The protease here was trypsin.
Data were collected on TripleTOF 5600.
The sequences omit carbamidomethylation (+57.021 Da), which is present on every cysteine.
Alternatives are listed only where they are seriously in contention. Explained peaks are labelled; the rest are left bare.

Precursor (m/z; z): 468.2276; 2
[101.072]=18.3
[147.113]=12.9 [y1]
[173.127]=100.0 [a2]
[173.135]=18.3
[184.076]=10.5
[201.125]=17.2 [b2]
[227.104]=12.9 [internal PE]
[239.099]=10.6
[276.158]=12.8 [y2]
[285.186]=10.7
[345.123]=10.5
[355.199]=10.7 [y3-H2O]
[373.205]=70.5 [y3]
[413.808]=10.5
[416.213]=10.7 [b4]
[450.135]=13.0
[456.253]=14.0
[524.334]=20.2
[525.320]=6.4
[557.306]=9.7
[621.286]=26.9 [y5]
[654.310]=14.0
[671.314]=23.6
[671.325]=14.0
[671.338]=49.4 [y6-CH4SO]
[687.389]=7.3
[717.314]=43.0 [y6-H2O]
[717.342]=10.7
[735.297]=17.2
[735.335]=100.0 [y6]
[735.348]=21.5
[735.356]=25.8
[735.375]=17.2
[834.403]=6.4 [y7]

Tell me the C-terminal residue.
That is lysine (K).

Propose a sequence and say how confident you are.
TVNTM[Oxidation]PEK
Reliability: confident